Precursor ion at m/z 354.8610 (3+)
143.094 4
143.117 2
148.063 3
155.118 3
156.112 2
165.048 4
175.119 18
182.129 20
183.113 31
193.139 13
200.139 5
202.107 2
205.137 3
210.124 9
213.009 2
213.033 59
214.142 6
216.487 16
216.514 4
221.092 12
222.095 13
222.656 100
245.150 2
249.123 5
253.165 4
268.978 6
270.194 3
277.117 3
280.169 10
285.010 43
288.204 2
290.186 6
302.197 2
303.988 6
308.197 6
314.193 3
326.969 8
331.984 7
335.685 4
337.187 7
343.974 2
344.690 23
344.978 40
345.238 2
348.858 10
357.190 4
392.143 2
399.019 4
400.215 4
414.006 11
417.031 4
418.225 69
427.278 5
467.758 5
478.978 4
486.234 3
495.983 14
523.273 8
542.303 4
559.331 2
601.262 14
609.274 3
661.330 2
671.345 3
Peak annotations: 175.119 [y1] | 222.656 [y3^2+] | 559.331 [y4] | 280.169 [y4^2+] | 344.690 [y5^2+] | 418.225 [y6^2+] | 467.758 [y7^2+] | 314.193 [y2-17] | 427.278 [y3-17] | 214.142 [y3-17^2+] | 542.303 [y4-17] | 671.345 [y5-17] | 335.685 [y5-18^2+] | 210.124 [b2-18] | 357.190 [b3-18] | 486.234 [b4-18] | 601.262 [b5-18] | 200.139 [a2] | 348.858 [precursor-18^3+] | 249.123 [int(FE-28)] | 270.194 [int(LR)] | 277.117 [int(FE)] | 392.143 [int(FED)]
Likeliest peptide: QVFEDLRR (99%)
Molecular formula: C46H75N15O14 | Monoisotopic mass: 1061.5618 Da | Error: -0.6 ppm | Explained intensity: 44% | Backbone bonds with an ion: 6 of 7 | Organism: Danio rerio

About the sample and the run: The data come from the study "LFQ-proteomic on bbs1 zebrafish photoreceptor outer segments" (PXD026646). This sample is of Danio rerio origin. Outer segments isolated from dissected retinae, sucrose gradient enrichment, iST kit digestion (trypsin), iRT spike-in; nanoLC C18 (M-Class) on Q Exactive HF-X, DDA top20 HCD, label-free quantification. Sample details: material: photoreceptor outer segments (retina); genotype: wild type sibling; time: adult, 5 months; extract: sucrose gradient enriched outer segments. Proteins were cut into peptides with trypsin. Fragmentation used: HCD.